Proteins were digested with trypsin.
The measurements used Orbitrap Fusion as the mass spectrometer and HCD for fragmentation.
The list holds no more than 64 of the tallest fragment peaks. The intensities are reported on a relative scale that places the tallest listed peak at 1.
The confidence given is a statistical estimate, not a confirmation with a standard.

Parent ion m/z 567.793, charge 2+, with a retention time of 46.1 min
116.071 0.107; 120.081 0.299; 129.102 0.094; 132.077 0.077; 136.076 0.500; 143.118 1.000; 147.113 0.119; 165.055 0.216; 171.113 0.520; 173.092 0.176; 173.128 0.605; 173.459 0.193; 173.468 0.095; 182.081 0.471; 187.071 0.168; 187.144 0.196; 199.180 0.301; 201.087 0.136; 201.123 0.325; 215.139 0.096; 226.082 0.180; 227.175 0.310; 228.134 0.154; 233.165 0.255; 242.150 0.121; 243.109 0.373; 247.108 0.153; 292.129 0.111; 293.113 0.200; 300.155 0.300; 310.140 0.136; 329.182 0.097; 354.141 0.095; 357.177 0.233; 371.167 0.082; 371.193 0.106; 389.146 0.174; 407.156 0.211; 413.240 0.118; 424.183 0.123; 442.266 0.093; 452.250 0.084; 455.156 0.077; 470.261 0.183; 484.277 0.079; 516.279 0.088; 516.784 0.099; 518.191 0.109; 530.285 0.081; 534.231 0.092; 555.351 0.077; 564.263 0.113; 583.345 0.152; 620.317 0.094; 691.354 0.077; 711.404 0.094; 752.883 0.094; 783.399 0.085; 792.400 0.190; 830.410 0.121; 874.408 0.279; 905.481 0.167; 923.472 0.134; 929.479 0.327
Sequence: AVGELLQNQY
Probability correct: 99%
Modified residues: none
Molecular formula: C50H79N13O17
Matched intensity: 42%
Cleavages seen: 8 of 9
Precursor neutral mass: 1133.571 Da
Cleavage: one end was not made by the enzyme
Ions assigned: 136.076 imm Y; 143.118 a2; 171.113 b2; 182.081 y1; 228.134 b3; 292.129 y2-18; 293.113 y2-17; 300.155 internal GEL; 310.140 y2; 329.182 a4; 357.177 b4; 371.167 internal QNQ; 407.156 y3-17; 413.240 internal GELL; 424.183 y3; 442.266 a5; 452.250 b5-18; 470.261 b5; 484.277 internal ELLQ; 534.231 y4-18; 555.351 a6; 583.345 b6; 711.404 b7